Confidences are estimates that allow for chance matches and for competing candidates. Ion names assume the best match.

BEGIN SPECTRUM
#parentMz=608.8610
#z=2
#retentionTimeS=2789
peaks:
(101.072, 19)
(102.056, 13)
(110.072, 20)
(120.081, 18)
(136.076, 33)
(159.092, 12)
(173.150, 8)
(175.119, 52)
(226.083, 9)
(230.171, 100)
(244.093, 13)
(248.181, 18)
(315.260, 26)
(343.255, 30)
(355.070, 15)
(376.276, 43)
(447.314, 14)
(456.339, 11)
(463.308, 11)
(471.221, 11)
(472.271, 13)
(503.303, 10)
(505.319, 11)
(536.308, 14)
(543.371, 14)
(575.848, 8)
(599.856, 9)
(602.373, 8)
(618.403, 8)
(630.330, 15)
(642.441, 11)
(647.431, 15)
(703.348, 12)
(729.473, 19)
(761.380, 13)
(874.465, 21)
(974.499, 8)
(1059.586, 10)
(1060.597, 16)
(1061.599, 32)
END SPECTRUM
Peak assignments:
102.056	imm E
175.119	y1
230.171	whole tag
315.260	a1
343.255	b1
456.339	b2
471.221	y4-NH3
543.371	b3
599.856	precursor-H2O^2
642.441	b4
729.473	b5
761.380	y7
874.465	y8
Best candidate: [TMT6plex]-LLSVSPSER, probability 99%
Mods: a TMT 6/10/11-plex tag on the N-terminus
Molecular formula: C50[13C]4H94N13[15N]O17
Calculated mass: 1215.7026 Da
Bond coverage: 6 of 8
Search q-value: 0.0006
Observed mass: 1215.707 Da
Order taken from the database: P6-E8

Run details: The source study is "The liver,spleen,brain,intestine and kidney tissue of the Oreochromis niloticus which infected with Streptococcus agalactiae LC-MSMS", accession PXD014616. The origin of the sample is Oreochromis niloticus niloticus. Sample conditions: fraction: 5. The proteins were cleaved with trypsin. Spectra were recorded on Q Exactive using HCD fragmentation.